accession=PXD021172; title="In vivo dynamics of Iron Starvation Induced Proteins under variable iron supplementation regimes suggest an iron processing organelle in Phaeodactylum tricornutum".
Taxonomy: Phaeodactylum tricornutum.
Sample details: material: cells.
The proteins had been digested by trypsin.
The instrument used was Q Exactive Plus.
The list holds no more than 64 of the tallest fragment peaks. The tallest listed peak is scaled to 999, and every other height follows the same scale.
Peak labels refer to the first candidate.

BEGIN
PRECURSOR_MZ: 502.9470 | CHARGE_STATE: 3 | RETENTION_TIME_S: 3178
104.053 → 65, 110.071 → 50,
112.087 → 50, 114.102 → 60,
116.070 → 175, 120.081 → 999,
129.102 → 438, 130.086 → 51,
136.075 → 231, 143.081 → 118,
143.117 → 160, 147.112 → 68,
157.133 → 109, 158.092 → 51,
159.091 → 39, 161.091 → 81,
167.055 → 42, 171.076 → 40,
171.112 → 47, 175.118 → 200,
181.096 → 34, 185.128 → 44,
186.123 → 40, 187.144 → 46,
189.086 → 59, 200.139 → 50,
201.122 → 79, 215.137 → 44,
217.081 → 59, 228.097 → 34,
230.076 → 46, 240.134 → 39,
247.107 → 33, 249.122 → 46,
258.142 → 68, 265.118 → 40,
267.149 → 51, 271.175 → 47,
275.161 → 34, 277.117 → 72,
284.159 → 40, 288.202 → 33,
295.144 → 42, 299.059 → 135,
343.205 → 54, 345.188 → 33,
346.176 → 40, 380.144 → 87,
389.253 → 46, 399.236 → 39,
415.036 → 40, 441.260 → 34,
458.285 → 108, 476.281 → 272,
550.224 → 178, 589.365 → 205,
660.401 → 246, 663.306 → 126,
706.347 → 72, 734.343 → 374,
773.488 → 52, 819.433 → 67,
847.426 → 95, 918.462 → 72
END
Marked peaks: immonium R-NH3 at 112.087 | immonium Y at 136.075 | y1-NH3 at 158.092 | y1 at 175.118 | y3-H2O(2+) at 186.123 | y2-NH3 at 271.175 | y2 at 288.202 | y3 at 389.253 | y4 at 476.281 | b4 at 550.224 | y5 at 589.365 | y6 at 660.401 | b5 at 663.306 | a6 at 706.347 | b6 at 734.343 | y7 at 773.488 | a7 at 819.433 | b7 at 847.426 | b8 at 918.462
Likeliest peptide: YRDDIAIAISTLR
ID confidence: near certain, 99%
Mods: none
Formula: C66H111N19O21
Calculated monoisotopic mass: 1505.8202 Da
Share of listed intensity explained: 38%
Bonds covered: 9 of 12
Protein: PPM-type phosphatase domain-containing protein (PTTT1_LOCUS13251, A0A8J9X4X1)
Stretches of unproven order: Y1-D4